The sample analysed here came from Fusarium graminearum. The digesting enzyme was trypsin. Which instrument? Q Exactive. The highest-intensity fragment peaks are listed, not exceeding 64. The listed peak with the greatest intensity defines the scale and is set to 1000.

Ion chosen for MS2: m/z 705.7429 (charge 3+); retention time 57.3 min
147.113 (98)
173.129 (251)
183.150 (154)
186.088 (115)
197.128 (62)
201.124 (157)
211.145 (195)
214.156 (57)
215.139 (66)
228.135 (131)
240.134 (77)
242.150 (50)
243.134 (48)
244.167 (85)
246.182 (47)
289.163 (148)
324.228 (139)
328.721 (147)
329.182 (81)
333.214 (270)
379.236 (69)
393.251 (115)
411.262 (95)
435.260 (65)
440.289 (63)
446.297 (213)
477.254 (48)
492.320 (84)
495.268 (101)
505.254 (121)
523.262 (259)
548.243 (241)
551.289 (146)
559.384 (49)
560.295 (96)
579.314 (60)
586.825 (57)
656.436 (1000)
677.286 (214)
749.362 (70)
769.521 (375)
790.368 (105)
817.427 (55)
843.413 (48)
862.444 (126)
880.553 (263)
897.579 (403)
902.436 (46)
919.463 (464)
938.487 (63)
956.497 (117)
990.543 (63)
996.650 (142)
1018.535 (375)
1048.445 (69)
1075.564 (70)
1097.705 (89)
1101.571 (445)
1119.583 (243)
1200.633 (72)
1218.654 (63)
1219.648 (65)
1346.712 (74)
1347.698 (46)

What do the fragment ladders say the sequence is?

The precursor ion (m/z 705.7429, charge 3+) has a neutral mass of 2114.207 Da.

In the y series, reading runs from the C-terminus and begins at water plus a proton (19.018):
y1 147.113: +128.095 = K
y2 246.182: +99.069 = V
y3 333.214: +87.032 = S
y4 446.297: +113.083 = L/I
y5 559.384: +113.087 = L/I
y6 656.436: +97.052 = P
y7 769.521: +113.085 = L/I
y8 897.579: +128.058 = Q
y9 996.650: +99.071 = V
y10 1097.705: +101.055 = T
MH+ exceeds the last y ion by 1017.51, corresponding to a gap (residues unknown)

Take a proton (1.007) as the start and read the b series from the N-terminus:
b2 186.088: +185.081 = a gap (could be A + N, or G + Q, in either order)
b(n) 523.262: +337.174 = a gap (residues unknown)
b(n) 749.362: +226.100 = a gap (could be E + P, in either order)
b(n) 862.444: +113.082 = L/I
b(n) 919.463: +57.019 = G
b(n) 1018.535: +99.072 = V
b(n) 1119.583: +101.048 = T
b(n) 1218.654: +99.071 = V
b(n) 1346.712: +128.058 = Q

That gives [185.081][337.174][226.100]LGVTVQLPLLSVK; these steps do not settle the rest. I and L are not distinguished.

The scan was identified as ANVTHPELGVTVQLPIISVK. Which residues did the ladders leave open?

Gap 185.081 -> AN (185.080)
Gap 337.174 -> VTH (337.175)
Gap 226.100 -> PE (226.095)
Calculated mass 2114.210 Da; observed 2114.207 Da.

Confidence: 99%
Interpreted peaks: 656.436 = y6, 919.463 = b9, 1101.571 = b11-H2O, 897.579 = y8, 769.521 = y7, 1018.535 = b10, 333.214 = y3, 880.553 = y8-NH3, 523.262 = b5, 173.129 = internal-VT-CO, 1119.583 = b11, 446.297 = y4, 211.145 = internal-LP, 201.124 = internal-VT, 183.150 = internal-LP-CO, 328.721 = y6++, 551.289 = b11-H2O++, 996.650 = y9, 324.228 = internal-LPI, 228.135 = internal-VQ, 862.444 = b8, 505.254 = b5-H2O, 186.088 = b2, 495.268 = a5, 147.113 = y1, 560.295 = b11++, 411.262 = internal-PIIS, 1097.705 = y10, 329.182 = internal-TVQ, 1346.712 = b13, 1200.633 = b12-H2O, 749.362 = b7, 215.139 = y4-NH3++, 1219.648 = b12 13C, 990.543 = a10, 1218.654 = b12, 440.289 = y8-H2O++, 214.156 = internal-QL-CO, 242.150 = internal-QL, 559.384 = y5, 243.134 = internal-EL, 246.182 = y2, 902.436 = b9-NH3